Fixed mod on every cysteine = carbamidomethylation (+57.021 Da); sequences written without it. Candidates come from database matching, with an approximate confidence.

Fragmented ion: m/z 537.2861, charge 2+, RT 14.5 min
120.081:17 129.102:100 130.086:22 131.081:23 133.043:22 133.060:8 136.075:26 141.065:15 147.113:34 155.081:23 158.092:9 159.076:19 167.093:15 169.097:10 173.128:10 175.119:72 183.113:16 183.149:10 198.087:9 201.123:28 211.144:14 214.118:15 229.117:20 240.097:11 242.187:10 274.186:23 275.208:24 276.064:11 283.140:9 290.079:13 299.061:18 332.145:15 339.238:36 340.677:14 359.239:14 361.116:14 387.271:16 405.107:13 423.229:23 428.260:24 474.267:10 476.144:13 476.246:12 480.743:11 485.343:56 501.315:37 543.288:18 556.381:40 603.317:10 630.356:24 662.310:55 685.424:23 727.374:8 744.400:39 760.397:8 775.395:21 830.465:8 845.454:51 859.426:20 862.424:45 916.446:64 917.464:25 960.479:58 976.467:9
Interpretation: IDCEAPLKK (secure)
Chemical formula: C46H80N12O15S | Error: -1.0 ppm | Share of listed intensity explained: 40% | Cleavages seen: 7 of 8 | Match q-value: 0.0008 | From protein: Zinc finger protein neuro-d4 (DPF1, Q92782) | Organism: Homo sapiens | Measured neutral mass: 1072.558 Da | Order not fixed by the main ion series: P6-L7
Fragment annotation:
- y1-H2O, 129.10
- y8, 960.48
- y4, 485.34
- y7, 845.45
- y5, 556.38
- int. PLK, 339.24
- y1, 147.11
- a2, 201.12
- y2, 275.21
- y6, 685.42
- y7 2+, 423.23
- y1-NH3, 130.09
- imm C(cam), 133.04
- b2, 229.12
- int. CEA, 361.12
- int. DCEA, 476.14
- int. DCE, 405.11
- y8 2+, 480.74
Further peaks fit a co-eluting peptide: GTGDNENLVR/2 at m/z 537.76, with b2 159.08, y1 175.12, y2 274.19, y3 387.27, y4 501.32, y5 630.36, y6 744.40, y7 859.43, y8 916.45

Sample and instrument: The sample is from Homo sapiens. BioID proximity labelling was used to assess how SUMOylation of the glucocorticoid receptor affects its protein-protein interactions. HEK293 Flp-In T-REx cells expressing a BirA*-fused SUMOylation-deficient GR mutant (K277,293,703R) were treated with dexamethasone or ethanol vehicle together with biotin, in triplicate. Sample conditions: strain: Flp-In 293 T-REx; material: cells; genotype: BirA*-GR3KR SUMOylation-deficient glucocorticoid receptor (K277,293,703R), tetracycline-inducible; treatment: dexamethasone; time: 6 h; extract: Strep-Tactin biotin pull-down. Proteins were proteolysed with trypsin. Run on LTQ Orbitrap Elite, fragmented with HCD.